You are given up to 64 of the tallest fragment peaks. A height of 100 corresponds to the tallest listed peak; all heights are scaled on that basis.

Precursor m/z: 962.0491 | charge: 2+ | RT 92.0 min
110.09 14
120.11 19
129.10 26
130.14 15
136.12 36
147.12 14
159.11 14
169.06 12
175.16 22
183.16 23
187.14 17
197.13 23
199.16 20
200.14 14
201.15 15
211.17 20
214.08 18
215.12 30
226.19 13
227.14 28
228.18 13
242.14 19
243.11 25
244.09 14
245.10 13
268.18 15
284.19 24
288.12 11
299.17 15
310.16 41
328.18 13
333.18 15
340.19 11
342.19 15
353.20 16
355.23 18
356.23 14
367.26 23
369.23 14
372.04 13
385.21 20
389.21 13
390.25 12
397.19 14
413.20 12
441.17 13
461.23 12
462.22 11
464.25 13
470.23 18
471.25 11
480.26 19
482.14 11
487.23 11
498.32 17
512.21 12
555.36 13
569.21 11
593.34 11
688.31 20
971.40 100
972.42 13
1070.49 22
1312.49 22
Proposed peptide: LTILGINQVPADLIEASR
Conf.: 0.99
Intensity explained: 37%; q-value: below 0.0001
Fragment ions:
y(1) 175.16
y(3) 333.18
y(6) 688.31
y(9) 971.40
y(10) 1070.49
y(12) 1312.49
b(2) 215.12
b(3) 328.18
b(4) 441.17
b(5) 498.32
b(2)-18 197.13
b(3)-18 310.16
b(5)-18 480.26
b(6)-18 593.34
a(2) 187.14
a(4) 413.20
a(5) 470.23
y(9) isotope 972.42

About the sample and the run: Sample: Salmonella phage SPN3US. Conditions of this sample: material: cells; medium: M9CA medium with glucose. The digest was prepared with trypsin. Spectra were acquired on Orbitrap Fusion Lumos. MS2 resolution: low (0.5 m/z tolerance).